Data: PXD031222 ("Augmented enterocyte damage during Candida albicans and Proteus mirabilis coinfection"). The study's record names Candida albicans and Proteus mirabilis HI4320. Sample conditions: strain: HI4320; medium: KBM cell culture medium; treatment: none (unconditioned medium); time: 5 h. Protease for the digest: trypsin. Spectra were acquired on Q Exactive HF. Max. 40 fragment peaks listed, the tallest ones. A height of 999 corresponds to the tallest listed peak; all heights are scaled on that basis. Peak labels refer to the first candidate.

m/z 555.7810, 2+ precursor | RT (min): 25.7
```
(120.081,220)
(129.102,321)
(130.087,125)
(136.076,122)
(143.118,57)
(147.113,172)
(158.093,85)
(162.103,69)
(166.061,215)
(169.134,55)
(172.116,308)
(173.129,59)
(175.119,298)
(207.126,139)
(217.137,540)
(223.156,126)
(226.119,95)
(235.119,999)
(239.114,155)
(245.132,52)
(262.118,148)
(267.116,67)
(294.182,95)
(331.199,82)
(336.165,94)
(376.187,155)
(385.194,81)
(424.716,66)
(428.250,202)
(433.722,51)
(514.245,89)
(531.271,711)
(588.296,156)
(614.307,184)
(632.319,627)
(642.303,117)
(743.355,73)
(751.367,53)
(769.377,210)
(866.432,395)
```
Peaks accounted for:
158.09 → y1-NH3
175.12 → y1
207.13 → int(PH-CO)
217.14 → a2
226.12 → int(PQ)
235.12 → int(PH)
239.11 → int(HT)
245.13 → b2
336.17 → int(PHT)
376.19 → y6-H2O^2
385.19 → y6^2
424.72 → y7-H2O^2
433.72 → y7^2
514.25 → y4-NH3
531.27 → y4
614.31 → y5-H2O
632.32 → y5
751.37 → y6-H2O
769.38 → y6
866.43 → y7
ID: MLPHTPQMR
Match probability: 99%
Modified residues: none
Calculated mass: 1109.5474 Da
Precursor mass error: +0.0 ppm
Cleavages seen: 5 of 8
Source protein: 2-C-methyl-D-erythritol 2,4-cyclodiphosphate synthase (ispF, B4F226)
Protein positions: 105-113
Species: Proteus mirabilis
Order not fixed by the main ion series: M1-L2, P6-M8